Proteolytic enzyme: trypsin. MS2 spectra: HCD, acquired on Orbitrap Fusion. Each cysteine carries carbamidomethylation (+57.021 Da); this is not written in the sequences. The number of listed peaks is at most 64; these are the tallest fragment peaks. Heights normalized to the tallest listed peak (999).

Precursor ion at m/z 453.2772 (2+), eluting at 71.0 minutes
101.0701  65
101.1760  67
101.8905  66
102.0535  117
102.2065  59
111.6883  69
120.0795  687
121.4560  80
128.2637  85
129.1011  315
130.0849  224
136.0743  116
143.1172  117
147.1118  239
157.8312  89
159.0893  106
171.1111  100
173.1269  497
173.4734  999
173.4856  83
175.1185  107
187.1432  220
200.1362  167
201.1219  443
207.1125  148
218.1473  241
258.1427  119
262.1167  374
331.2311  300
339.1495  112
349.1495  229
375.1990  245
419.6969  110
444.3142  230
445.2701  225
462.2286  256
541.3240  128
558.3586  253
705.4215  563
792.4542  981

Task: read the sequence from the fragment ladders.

With m/z 453.2772 and charge 2+, the precursor has a neutral mass of 904.540 Da.

In the y series, reading runs from the C-terminus and begins at water plus a proton (19.018):
y1 147.1118: +128.0940 = K
y2 218.1473: +71.0355 = A
y3 331.2311: +113.0838 = L/I
y4 444.3142: +113.0831 = L/I
y5 558.3586: +114.0444 = N
y6 705.4215: +147.0629 = F
y7 792.4542: +87.0327 = S
From the last y ion to the whole peptide (MH+): 113.09 = L/I

b ions in order from the N-terminus, measured from a proton (1.007):
b2 201.1219: +200.1146 = a gap that may be L/I + S, or T + V (this step gives no order)
b4 462.2286: +261.1067 = a gap that may be F + N (this step gives no order)

It matches LSFNLLAK, which is 904.538 Da by calculation. The mass differences alone cannot distinguish L from I.

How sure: 0.99
Labelled peaks: {"147.11": "y1", "218.15": "y2", "331.23": "y3", "444.31": "y4", "558.36": "y5", "705.42": "y6", "792.45": "y7", "201.12": "b2", "462.23": "b4", "129.10": "y1-H2O", "130.08": "y1-NH3", "200.14": "y2-H2O", "541.32": "y5-NH3", "173.13": "a2", "262.12": "internal FN", "349.15": "internal SFN", "375.20": "internal FNL", "120.08": "F immonium"}